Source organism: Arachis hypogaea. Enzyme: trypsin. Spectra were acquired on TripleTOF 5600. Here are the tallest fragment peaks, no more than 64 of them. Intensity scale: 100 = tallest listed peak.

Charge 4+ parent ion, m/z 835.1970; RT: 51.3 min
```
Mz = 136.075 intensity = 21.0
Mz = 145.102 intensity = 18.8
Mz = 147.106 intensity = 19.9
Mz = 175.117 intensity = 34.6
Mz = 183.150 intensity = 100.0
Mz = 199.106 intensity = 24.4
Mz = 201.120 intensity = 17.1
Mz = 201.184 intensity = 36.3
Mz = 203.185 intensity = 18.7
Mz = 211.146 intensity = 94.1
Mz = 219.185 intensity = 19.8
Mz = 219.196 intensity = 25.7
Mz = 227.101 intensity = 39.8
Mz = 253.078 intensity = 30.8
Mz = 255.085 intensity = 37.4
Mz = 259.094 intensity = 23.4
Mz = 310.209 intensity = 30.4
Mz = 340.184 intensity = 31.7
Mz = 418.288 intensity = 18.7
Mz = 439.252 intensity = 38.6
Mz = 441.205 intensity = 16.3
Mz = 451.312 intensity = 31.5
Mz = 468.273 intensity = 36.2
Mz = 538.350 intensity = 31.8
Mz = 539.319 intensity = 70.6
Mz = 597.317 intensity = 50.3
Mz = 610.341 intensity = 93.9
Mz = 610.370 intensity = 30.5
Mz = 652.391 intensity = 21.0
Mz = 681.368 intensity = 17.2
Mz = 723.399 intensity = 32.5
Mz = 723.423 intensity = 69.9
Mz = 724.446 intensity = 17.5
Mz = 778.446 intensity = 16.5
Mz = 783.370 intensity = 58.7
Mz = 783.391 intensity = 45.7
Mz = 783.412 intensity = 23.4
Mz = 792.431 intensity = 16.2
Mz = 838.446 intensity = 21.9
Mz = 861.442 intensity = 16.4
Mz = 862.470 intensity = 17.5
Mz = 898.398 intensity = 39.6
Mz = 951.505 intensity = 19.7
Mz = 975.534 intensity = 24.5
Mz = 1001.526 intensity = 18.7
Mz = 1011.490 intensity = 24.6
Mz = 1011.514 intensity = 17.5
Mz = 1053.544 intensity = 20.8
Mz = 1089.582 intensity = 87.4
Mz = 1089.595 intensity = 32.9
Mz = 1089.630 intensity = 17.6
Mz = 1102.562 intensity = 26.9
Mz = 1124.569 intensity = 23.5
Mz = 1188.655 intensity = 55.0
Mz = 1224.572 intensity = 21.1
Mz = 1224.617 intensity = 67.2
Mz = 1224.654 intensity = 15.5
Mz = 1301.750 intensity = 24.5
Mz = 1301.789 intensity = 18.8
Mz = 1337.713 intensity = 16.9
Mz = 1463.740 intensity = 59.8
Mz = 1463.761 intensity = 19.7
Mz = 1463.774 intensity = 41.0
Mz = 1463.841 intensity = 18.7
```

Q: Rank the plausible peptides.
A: [iTRAQ8plex]-YAAISQDNGLVPIVEPEILLDGEHGIDR
ID confidence: very high, 99%
Also possible: n/a

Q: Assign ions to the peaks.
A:
175.12 y1
597.32 y5
783.37 y7
898.40 y8
1011.49 y9
1124.57 y10
1463.74 y13
951.51 y17^2
468.27 b1
539.32 b2
610.34 b3
723.42 b4
1053.54 b7
1224.62 b9
1337.71 b10
310.21 int LVP
340.18 int PEI
439.25 int PIVE
136.08 imm. Y
Probably mixed in: [iTRAQ8plex]-RDGQTLNVLVTYDANSK[iTRAQ8plex], charge 3, m/z 834.80; its peaks: y2 538.35, y3 652.39, b5 862.47, b7 1089.60, y7 1102.56, b8 1188.66, b9 1301.75